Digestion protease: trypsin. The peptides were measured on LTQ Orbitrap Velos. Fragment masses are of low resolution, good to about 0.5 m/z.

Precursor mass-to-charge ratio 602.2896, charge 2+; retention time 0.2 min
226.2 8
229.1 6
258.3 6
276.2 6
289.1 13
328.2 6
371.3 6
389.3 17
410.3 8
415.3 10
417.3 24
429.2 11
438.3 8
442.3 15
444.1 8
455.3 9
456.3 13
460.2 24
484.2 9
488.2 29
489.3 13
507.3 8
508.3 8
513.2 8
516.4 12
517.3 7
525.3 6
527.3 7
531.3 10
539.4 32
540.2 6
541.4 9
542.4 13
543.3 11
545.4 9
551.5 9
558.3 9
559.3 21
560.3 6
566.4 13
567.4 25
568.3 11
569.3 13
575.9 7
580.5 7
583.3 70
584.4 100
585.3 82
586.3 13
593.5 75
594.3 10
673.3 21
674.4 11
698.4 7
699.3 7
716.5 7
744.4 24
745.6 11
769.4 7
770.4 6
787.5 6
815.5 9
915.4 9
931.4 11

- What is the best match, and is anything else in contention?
  1. TATDAANAAQNR, probability 99%

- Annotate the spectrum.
  289.1 y(2)
371.3 b(4)-H2O
417.3 y(3)
460.2 b(5)
488.2 y(4)
489.3 y(4) isotope
513.2 b(6)-H2O
516.4 y(10)++
531.3 b(6)
541.4 y(5)-H2O
559.3 y(5)
560.3 y(5) isotope
593.5 parent-H2O++
673.3 y(6)
674.4 y(6) isotope
698.4 b(8)-H2O
744.4 y(7)
769.4 b(9)-H2O
787.5 b(9)
815.5 y(8)
915.4 b(10)

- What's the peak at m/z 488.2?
  At m/z 488.2: y(4), corresponding to the last 4 residues (AQNR), charge 1+.

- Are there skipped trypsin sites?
  There are none.

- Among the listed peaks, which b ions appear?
  b5, b6, b9 and b10.